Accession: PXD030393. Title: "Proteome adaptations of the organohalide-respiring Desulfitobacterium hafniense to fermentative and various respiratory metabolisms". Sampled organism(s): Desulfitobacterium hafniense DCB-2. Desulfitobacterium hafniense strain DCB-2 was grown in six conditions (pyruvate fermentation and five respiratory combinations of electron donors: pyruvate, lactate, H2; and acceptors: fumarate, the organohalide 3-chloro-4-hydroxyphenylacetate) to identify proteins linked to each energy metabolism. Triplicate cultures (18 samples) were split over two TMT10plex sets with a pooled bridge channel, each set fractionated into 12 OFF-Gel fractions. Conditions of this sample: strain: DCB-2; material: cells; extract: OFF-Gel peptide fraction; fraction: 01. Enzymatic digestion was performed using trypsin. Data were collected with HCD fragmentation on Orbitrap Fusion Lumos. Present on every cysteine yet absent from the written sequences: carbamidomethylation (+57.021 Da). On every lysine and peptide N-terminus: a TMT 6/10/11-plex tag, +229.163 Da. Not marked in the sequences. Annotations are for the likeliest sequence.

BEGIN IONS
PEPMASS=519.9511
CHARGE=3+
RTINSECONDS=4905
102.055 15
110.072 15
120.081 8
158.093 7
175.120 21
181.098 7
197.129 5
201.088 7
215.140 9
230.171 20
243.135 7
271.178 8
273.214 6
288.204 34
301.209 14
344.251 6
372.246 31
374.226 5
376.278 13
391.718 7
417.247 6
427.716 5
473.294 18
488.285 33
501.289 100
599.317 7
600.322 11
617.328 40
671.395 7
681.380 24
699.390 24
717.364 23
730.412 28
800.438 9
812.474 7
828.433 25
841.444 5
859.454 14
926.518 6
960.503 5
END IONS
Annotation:
mz,ion
175.120,y1
288.204,y2
417.247,y3
488.285,y4
617.328,y5
730.412,y6
859.454,y7
960.503,y8
301.209,b1
372.246,b2
501.289,b3
699.390,b5
828.433,b6
158.093,y1-NH3
271.178,y2-NH3
599.317,y5-H2O
841.444,y7-H2O
681.380,b5-H2O
273.214,a1
344.251,a2
473.294,a3
671.395,a5
800.438,a6
201.088,internal AE
215.140,internal EL-CO
243.135,internal EL
102.055,imm(E)
230.171,cleaved tag
Potential peptides:
1. AAEPTELEAELR (prob. 99%)
Mods: only the fixed ones; Monoisotopic mass: 1556.8249 Da; Precursor error: +4.2 ppm; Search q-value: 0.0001; From protein: Methionine--tRNA ligase (metG, B8FY31); Organism: Desulfitobacterium hafniense; Order not shown by the fragments: none